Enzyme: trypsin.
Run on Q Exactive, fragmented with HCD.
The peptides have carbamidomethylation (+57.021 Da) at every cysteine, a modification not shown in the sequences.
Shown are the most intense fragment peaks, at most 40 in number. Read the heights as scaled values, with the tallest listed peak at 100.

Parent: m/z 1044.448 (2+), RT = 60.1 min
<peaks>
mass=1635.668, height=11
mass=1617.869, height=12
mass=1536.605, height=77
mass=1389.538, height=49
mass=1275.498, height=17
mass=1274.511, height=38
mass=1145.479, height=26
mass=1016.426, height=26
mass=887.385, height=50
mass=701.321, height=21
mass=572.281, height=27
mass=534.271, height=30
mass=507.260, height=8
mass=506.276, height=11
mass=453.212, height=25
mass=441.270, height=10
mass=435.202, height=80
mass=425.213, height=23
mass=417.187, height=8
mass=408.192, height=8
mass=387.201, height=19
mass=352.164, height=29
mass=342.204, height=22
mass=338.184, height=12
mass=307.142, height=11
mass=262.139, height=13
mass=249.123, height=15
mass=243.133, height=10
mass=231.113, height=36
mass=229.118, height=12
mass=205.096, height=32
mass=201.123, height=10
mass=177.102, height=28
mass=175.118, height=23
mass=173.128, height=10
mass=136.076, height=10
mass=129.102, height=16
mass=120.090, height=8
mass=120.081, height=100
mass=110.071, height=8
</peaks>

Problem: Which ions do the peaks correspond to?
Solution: {"175.118": "y1 +R", "338.184": "y2 +Y", "425.213": "y3 +S", "572.281": "y4 +F", "701.321": "y5 +E", "887.385": "y7 +GE", "1016.426": "y8 +E", "1145.479": "y9 +E", "1274.511": "y10 +E", "1389.538": "y11 +D", "1536.605": "y12 +F", "1635.668": "y13 +V", "205.096": "b2 +GF", "352.164": "b3 +F", "453.212": "b4 +T", "435.202": "b4-H2O", "534.271": "b5-H2O", "177.102": "a2", "173.128": "int(TV-CO)", "201.123": "int(TV)", "231.113": "int(FT-H2O)", "249.123": "int(FT)", "120.081": "immonium F", "136.076": "immonium Y"}

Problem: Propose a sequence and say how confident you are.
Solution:
1. GFFTVFDEEEGEEFSYR (0.99)